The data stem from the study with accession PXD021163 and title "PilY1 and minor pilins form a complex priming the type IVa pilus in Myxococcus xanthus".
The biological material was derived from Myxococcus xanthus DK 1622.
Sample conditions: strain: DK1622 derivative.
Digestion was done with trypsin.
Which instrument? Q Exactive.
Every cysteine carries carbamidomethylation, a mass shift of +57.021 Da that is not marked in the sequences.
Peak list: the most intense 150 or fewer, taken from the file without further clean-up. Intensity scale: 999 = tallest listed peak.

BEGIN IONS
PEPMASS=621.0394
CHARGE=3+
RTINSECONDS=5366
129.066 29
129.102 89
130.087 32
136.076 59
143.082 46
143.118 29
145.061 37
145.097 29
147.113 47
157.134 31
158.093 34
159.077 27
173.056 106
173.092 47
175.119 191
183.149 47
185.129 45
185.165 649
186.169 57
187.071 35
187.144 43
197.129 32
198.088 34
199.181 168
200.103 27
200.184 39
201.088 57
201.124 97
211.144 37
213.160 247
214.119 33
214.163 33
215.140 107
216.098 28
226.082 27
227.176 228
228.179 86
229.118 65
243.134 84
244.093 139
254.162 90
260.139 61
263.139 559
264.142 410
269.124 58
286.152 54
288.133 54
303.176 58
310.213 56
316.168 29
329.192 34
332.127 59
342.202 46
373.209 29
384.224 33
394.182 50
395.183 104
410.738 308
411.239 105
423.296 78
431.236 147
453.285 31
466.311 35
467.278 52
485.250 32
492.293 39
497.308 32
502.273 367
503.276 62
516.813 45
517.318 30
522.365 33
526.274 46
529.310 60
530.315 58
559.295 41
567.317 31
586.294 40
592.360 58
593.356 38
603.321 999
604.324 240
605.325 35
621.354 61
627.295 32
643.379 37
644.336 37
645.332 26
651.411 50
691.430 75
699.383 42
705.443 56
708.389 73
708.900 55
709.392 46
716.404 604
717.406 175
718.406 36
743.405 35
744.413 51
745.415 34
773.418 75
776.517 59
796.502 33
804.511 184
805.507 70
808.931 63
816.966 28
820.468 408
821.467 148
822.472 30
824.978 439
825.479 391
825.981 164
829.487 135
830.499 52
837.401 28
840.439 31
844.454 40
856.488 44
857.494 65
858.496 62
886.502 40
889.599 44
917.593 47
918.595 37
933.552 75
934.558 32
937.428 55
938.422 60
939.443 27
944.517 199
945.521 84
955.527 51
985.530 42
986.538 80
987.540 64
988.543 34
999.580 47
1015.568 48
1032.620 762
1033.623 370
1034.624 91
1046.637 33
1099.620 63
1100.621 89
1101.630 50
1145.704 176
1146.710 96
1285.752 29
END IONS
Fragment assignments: y1 +R (175.12), y2 +Q (303.18), y3 +Q (431.24), y4 +A (502.27), y5 +T (603.32), y6 +I (716.40), y7 +I (829.49), y8 +D (944.52), y15++ (824.98), b2 +VL (213.16), b3 +P (310.21), b4 +R (466.31), b7 +PGA (691.43), b8 +L (804.51), b9 +L (917.59), b10 +D (1032.62), b10++ (516.81), b11 +I (1145.70), y1-NH3 (158.09), y2-NH3 (286.15), y4-NH3 (485.25), y5-NH3 (586.29), y6-NH3 (699.38), a2 (185.17), a8 (776.52), a9 (889.60), int GA (129.07), int TA-CO (145.10), int AL-CO (157.13), int TA (173.09), int LP-CO (183.15), int AL (185.13), int IT-CO (187.14), int IT-H2O (197.13), int LL-CO (199.18), int AQ (200.10), int LD-CO (201.12), int LP (211.14), int IT (215.14), int LL (227.18), int LD (229.12), int PR (254.16), int LLD (342.20), int PGALLD (567.32), int PRPGAL (592.36), a2 M+1 (186.17), int LL-CO M+1 (200.18), b2 M+1 (214.16), int LL M+1 (228.18), y4 M+1 (503.28), b10++ M+1 (517.32), y5 M+1 (604.32), y5 M+2 (605.33), y6 M+1 (717.41), y6 M+2 (718.41), y15++ M+1 (825.48), y15++ M+2 (825.98), b9 M+1 (918.60), y8 M+1 (945.52), b10 M+1 (1033.62), b10 M+2 (1034.62), b11 M+1 (1146.71)
Best hit: VLPRPGALLDIITAQQR
Estimated confidence: 0.99
Modifications: none | Formula: C83H145N25O23 | Precursor mass error: +1.0 ppm | Backbone bonds with an ion: 13 of 16 | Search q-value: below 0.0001 | Protein: Uracil phosphoribosyltransferase (MXAN_0123, Q1DG17) | Species: Myxococcus xanthus | Neutral mass: 1860.096 Da | Order not fixed by the main ion series: V1-L2, P5-A7
Likely interfering peptide: GDAAEMALLELVDRPEK, 3+, precursor 619.65. Ions: y1 (147.11), b2 (173.06), b3 (244.09), y3 (373.21), y4 (529.31), y5 (644.34), y6 (743.41), y7 (856.49), y8 (985.53)